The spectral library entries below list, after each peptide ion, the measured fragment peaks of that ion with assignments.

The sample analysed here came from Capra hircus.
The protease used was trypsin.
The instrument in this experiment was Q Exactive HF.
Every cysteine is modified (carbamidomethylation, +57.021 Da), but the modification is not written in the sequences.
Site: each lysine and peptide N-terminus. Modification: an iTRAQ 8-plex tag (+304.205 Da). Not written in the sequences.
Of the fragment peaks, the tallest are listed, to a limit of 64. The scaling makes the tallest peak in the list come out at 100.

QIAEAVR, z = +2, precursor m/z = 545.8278
[102.055, 11] [Imm-E] [110.071, 67] [112.087, 9] [Imm-R-NH3] [139.087, 10] [141.091, 17]
[141.104, 6] [143.118, 7] [145.100, 22] [147.059, 9] [147.109, 27]
[149.117, 9] [153.108, 13] [157.097, 8] [158.092, 30] [y1-NH3+] [159.104, 21]
[163.112, 14] [165.118, 8] [169.134, 7] [171.113, 8] [175.119, 100] [y1+]
[197.129, 7] [201.087, 9] [201.182, 43] [203.183, 36] [205.191, 18]
[209.103, 10] [219.192, 19] [221.195, 19] [223.201, 9] [242.150, 7]
[252.146, 10] [257.161, 13] [y2-NH3+] [272.124, 12] [internal-AEA] [295.148, 10] [305.207, 16]
[312.180, 9] [328.199, 7] [y3-NH3+] [345.224, 27] [y3+] [383.217, 9] [385.212, 8]
[405.273, 7] [a1+] [418.291, 8] [433.266, 54] [b1+] [434.251, 39] [474.265, 10] [y4+]
[496.308, 12] [555.289, 8] [617.394, 14] [b3+] [658.388, 31] [y6+] [668.373, 17]
[706.365, 8] [746.431, 21] [b4+] [768.445, 14] [769.427, 21] [786.448, 83]
[817.467, 13] [b5+] [836.409, 39] [930.536, 9] [942.546, 14] [944.546, 21]
[948.552, 32] [949.501, 10] [950.560, 13] [1027.508, 10]
Est. probability: 90%

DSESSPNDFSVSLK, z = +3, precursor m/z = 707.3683
[110.072, 14] [129.102, 11] [135.372, 8] [136.076, 12] [139.087, 14]
[141.093, 15] [143.102, 8] [145.101, 26] [147.110, 29] [149.116, 13]
[157.098, 8] [157.194, 8] [163.112, 9] [165.119, 9] [171.319, 9]
[171.452, 11] [173.129, 13] [201.181, 47] [203.184, 34] [205.191, 24]
[212.104, 33] [internal-PN] [213.113, 8] [214.091, 8] [219.193, 40] [221.195, 33]
[223.201, 23] [235.108, 18] [internal-FS] [266.637, 8] [305.211, 22] [tag ion] [309.657, 9]
[310.103, 14] [327.130, 84] [internal-PND] [332.123, 11] [414.164, 14] [420.237, 69] [b1+]
[432.776, 8] [451.314, 100] [y1+] [507.270, 22] [b2+] [543.225, 8] [564.403, 40] [y2+]
[608.314, 10] [a3+] [618.299, 9] [b3-H2O+] [636.308, 58] [b3+] [651.431, 67] [y3+] [705.336, 24] [b4-H2O+]
[723.347, 46] [b4+] [750.498, 16] [y4+] [774.354, 19] [782.377, 25] [a5+] [792.363, 65] [b5-H2O+]
[810.377, 71] [b5+] [837.526, 22] [y5+] [1021.472, 10] [b7+] [1136.502, 32] [b8+] [1137.491, 17]
[1352.593, 14] [b10-H2O+]
Est. probability: 99%

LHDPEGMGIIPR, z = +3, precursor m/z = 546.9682
[102.055, 3] [Imm-E] [104.053, 3] [Imm-M] [110.071, 100] [Imm-H] [112.087, 3] [Imm-R-NH3] [136.075, 3]
[139.086, 4] [140.082, 3] [141.091, 8] [143.105, 3] [145.100, 8]
[147.109, 11] [149.116, 3] [153.108, 6] [158.092, 2] [y1-NH3+] [159.105, 3]
[163.111, 3] [175.119, 9] [y1+] [181.109, 5] [185.091, 4] [internal-DP-CO] [199.108, 12] [internal-PE-CO]
[201.182, 6] [203.183, 5] [205.190, 2] [212.139, 2] [213.087, 3] [internal-DP]
[219.193, 4] [221.194, 3] [227.102, 8] [internal-PE] [246.090, 2] [internal-GMG] [253.093, 16] [internal-HD]
[255.145, 19] [y2-NH3+] [256.184, 2] [264.182, 4] [272.172, 17] [y2+] [278.179, 14] [b2++]
[284.124, 12] [internal-PEG] [299.701, 6] [304.226, 6] [305.208, 13] [331.181, 4]
[335.693, 26] [b3++] [359.174, 5] [internal-GMGI] [366.177, 3] [368.229, 3] [y3-NH3+] [385.256, 5] [y3+]
[390.298, 10] [a1+] [404.276, 4] [417.292, 4] [418.293, 69] [b1+] [451.316, 3]
[472.185, 3] [internal-PEGMG] [477.251, 3] [b6++] [498.341, 3] [y4+] [527.356, 4] [a2+] [555.360, 25] [b2+]
[557.276, 6] [585.271, 5] [internal-PEGMGI] [670.377, 16] [b3+] [686.401, 7] [y6+] [743.423, 36] [y7+]
[854.455, 6] [y8-H2O+] [872.466, 18] [y8+] [951.513, 2] [y9-H2O+] [969.519, 32] [y9+]
Est. probability: 99%

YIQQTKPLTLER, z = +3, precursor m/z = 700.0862
[101.071, 23] [Imm-Q] [110.071, 17] [136.076, 22] [Imm-Y] [139.087, 11] [141.091, 16]
[141.104, 8] [143.111, 11] [145.101, 29] [147.109, 28] [149.117, 9]
[157.097, 6] [158.093, 7] [y1-NH3+] [159.104, 12] [163.111, 24] [165.118, 10]
[175.119, 57] [y1+] [183.149, 9] [201.182, 73] [203.184, 36] [205.190, 16]
[219.193, 33] [221.194, 20] [223.202, 8] [239.116, 5] [240.100, 7]
[249.160, 9] [259.094, 5] [287.136, 7] [y2-NH3+] [294.181, 6] [304.163, 6] [y2+]
[305.210, 23] [tag ion] [417.248, 8] [y3+] [440.278, 26] [a1+] [451.316, 6] [467.274, 6]
[468.273, 86] [b1+] [518.295, 16] [y4+] [548.365, 9] [553.362, 6] [a2+] [581.357, 33] [b2+]
[631.384, 17] [y5+] [685.908, 5] [b6++] [686.413, 6] [y9-H2O++] [709.418, 20] [b3+] [711.405, 10] [y6-NH3+]
[728.430, 100] [y6+] [738.356, 10] [750.939, 6] [y10-NH3++] [815.988, 7] [y11++] [837.479, 10] [b4+]
[851.445, 8] [897.530, 15] [920.511, 7] [b5-H2O+] [938.516, 6] [b5+] [940.542, 7]
[969.559, 10] [1094.594, 6] [1160.720, 7] [y7+] [1213.686, 6] [1261.776, 10] [y8+]
[1326.776, 9] [1389.828, 7] [y9+] [1489.843, 20] [1794.042, 6]
Est. probability: 99%

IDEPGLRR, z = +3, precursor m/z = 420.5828
[102.055, 27] [Imm-E] [110.071, 6] [112.087, 15] [Imm-R-NH3] [127.086, 4] [internal-PG-CO] [139.087, 8]
[141.092, 10] [145.100, 4] [147.109, 12] [149.117, 4] [153.108, 56]
[155.082, 6] [internal-PG] [157.097, 7] [158.093, 5] [y1-NH3+] [159.104, 19] [163.111, 8]
[165.118, 6] [175.119, 55] [y1+] [181.098, 5] [201.184, 8] [203.184, 10]
[205.190, 5] [209.093, 6] [217.083, 4] [219.191, 5] [221.194, 4]
[227.433, 3] [251.165, 5] [y4++] [269.678, 5] [290.688, 5] [291.180, 35] [y5-NH3++]
[297.167, 5] [299.693, 100] [y5++] [304.225, 4] [305.207, 13] [314.193, 4] [y2-NH3+]
[345.225, 7] [351.203, 4] [355.209, 22] [y6-H2O++] [355.706, 5] [364.214, 12] [y6++]
[390.299, 4] [a1+] [407.243, 4] [418.292, 21] [b1+] [424.266, 10] [internal-PGLR] [425.254, 5]
[427.277, 4] [y3-NH3+] [441.294, 9] [442.278, 17] [459.300, 5] [484.301, 39] [y4-NH3+]
[501.326, 7] [y4+] [533.319, 47] [b2+] [538.348, 9] [553.311, 5] [564.329, 5]
[571.319, 4] [581.353, 24] [y5-NH3+] [598.380, 8] [y5+] [634.356, 4] [662.367, 7] [b3+]
[667.382, 4] [710.403, 4] [799.425, 5] [825.422, 4] [y7-NH3+]
Est. probability: 99%

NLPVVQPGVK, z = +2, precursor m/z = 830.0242
[101.072, 11] [Imm-Q] [110.071, 10] [136.076, 10] [139.087, 11] [141.092, 12]
[145.100, 26] [147.109, 32] [149.116, 10] [155.081, 14] [internal-PG] [163.111, 13]
[165.118, 13] [169.134, 18] [internal-PV-CO] [171.130, 10] [171.164, 10] [182.987, 9]
[197.129, 16] [internal-PV] [201.182, 48] [203.184, 38] [205.190, 17] [219.193, 28]
[221.195, 17] [223.204, 10] [227.417, 24] [280.964, 11] [305.087, 9]
[305.209, 21] [333.367, 9] [362.230, 27] [419.252, 100] [b1+] [437.076, 11]
[451.314, 48] [y1+] [474.793, 9] [504.340, 38] [a2+] [532.335, 53] [b2+] [605.394, 10]
[629.389, 17] [b3+] [704.460, 57] [y4+] [728.459, 13] [b4+] [814.519, 12] [821.466, 12]
[827.531, 18] [b5+] [955.591, 27] [b6+] [997.436, 11] [1127.717, 11] [y8+] [1354.781, 11]
Est. probability: 99%